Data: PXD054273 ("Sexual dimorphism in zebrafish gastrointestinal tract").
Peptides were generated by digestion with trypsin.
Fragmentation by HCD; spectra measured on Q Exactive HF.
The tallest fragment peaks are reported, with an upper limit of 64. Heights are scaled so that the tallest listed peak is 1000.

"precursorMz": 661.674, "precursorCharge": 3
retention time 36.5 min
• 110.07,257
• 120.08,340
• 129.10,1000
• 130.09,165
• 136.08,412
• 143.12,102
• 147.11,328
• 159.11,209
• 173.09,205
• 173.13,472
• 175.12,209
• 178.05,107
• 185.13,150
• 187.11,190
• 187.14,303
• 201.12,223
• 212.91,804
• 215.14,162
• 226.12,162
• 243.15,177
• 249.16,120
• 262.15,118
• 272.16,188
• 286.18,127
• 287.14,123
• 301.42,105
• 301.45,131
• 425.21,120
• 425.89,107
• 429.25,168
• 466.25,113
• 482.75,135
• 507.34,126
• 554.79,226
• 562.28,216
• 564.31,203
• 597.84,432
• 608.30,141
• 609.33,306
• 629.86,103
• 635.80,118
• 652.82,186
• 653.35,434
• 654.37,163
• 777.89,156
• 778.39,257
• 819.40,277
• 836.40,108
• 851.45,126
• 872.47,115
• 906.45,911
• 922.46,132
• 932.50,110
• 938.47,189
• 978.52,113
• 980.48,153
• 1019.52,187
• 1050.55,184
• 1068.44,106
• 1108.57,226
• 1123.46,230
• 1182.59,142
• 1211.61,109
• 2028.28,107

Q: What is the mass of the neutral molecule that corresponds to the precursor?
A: 1982.000 Da, i.e. (m/z − 1.00728) × 3.

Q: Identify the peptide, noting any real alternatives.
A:
#1 KDGKPFQYISGSIHYSR (0.99)

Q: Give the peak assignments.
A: 175.12 [y1+], 262.15 [y2+], 425.21 [y3+], 562.28 [y4+], 819.40 [y7+], 906.45 [y8+], 1019.52 [y9+], 1182.59 [y10+], 777.89 [y13++], 429.25 [b4+], 482.75 [b8++], 226.12 [b2-H2O+], 110.07 [immonium H], 120.08 [immonium F], 136.08 [immonium Y], 778.39 [y13++ M+1]

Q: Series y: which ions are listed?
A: y1, y2, y3, y4, y7, y8, y9, y10 and y13.

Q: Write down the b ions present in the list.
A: b4 and b8.